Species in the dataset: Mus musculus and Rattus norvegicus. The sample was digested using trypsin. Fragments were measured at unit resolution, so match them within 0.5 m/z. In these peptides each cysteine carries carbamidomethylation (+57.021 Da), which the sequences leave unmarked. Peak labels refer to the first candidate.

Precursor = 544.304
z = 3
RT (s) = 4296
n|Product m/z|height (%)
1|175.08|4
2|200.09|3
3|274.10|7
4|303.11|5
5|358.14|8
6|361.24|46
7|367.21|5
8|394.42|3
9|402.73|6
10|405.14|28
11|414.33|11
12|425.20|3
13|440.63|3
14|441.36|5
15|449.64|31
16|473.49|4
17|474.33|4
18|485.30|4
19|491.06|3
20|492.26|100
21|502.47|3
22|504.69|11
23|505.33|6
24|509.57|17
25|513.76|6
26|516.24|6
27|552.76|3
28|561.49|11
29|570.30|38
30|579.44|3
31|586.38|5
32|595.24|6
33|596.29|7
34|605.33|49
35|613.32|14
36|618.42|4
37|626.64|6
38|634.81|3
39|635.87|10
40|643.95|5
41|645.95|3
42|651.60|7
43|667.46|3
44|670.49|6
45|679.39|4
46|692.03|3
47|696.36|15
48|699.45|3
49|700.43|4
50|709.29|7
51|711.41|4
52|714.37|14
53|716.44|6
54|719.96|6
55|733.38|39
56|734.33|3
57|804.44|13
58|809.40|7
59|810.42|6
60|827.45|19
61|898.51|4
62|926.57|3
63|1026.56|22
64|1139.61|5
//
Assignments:
  175.08 y1
  274.10 y2
  361.24 y3
  367.21 y6++
  402.73 y7++
  405.14 b8-H2O++
  414.33 b8++
  449.64 b9++
  492.26 y4
  504.69 b10-H2O++
  509.57 y9++
  513.76 b10++
  561.49 b11-H2O++
  570.30 b11++
  605.33 y5
  613.32 b6
  635.87 b12++
  679.39 b13++
  696.36 b7-H2O
  709.29 y13++
  714.37 b7
  733.38 y6
  734.33 y6 13C
  804.44 y7
  809.40 b8-H2O
  827.45 b8
  898.51 b9
  1026.56 b10
  1139.61 b11
Proposed peptide: VNINTATLAQLMSVR, near certain, 99%
Backbone bonds with an ion: 10 of 14
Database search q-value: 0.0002